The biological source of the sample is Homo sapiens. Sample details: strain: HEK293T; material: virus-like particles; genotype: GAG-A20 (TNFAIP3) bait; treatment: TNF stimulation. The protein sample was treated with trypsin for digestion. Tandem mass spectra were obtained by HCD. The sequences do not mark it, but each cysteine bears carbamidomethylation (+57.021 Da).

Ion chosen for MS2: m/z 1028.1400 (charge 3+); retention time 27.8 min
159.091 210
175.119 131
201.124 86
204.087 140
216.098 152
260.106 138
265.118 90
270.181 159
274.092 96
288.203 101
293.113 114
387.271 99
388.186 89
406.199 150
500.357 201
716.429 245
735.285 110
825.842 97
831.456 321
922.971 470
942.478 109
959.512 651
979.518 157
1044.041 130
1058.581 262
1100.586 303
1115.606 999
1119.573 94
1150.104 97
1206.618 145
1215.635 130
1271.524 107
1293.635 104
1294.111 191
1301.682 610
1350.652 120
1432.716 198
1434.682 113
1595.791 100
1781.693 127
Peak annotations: y(1) = 175.12, y(2) = 288.20, y(3) = 387.27, y(4) = 500.36, y(6) = 716.43, y(7) = 831.46, y(8) = 959.51, y(9) = 1058.58, y(10) = 1115.61, y(11) = 1301.68, y(12) = 1432.72, y(13) = 1595.79, b(2) = 216.10, b(15) 2+ = 825.84, b(16) = 1781.69, y(8)-NH3 = 942.48, ATSQ internal = 388.19, immonium W = 159.09
Best match: TNGDGNCLMHATSQYMWGVQDTDLVLR [90%]
Theoretical neutral mass: 3081.3743 Da; Mass error: +7.7 ppm; Share of listed intensity explained: 59%; Backbone bonds with an ion: 13 of 26; Protein match: Tumor necrosis factor alpha-induced protein 3 (TNFAIP3, P21580); Organism: Homo sapiens; Observed mass: 3081.398 Da